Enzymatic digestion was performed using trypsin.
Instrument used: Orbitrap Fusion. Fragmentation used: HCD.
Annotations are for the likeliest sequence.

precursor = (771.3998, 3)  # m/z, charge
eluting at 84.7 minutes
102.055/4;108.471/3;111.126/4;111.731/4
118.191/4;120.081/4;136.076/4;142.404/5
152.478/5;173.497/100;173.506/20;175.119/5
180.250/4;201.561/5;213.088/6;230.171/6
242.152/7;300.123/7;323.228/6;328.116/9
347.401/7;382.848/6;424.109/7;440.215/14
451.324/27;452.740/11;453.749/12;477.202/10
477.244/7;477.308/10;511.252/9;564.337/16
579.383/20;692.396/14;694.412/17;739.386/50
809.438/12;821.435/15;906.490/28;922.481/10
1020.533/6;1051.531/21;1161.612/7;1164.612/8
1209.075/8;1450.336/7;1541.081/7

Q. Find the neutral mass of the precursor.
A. Evaluating 3 × (m/z − 1.00728) gives 2311.178 Da.

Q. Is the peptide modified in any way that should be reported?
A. Yes: a TMTpro tag on the N-terminus and a TMTpro tag on K16.

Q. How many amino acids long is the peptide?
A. 16 residues in total.

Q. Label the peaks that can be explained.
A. {"y1 +K[+304.2071]": 451.32, "y3 +GA": 579.38, "y4 +D": 694.41, "y5 +D": 809.44, "y6 +P": 906.49, "y6^2": 453.75, "y7 +N": 1020.53, "b2 +[+304.2071]-TA": 477.31, "b3 +S": 564.34, "b4 +Q": 692.40, "b5 +E": 821.44, "b6 +T": 922.48, "b7 +E": 1051.53, "b8 +L": 1164.61, "internal PDD": 328.12, "imm E": 102.06}

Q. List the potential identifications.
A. {"[+304.2071]-TASQETELQNPDDGAK[+304.2071]": 0.99}

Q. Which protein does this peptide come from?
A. Proliferation marker protein Ki-67 (Mki67, E9PVX6), residues 3059 to 3074.

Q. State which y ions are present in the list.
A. y1, y3, y4, y5, y6 and y7.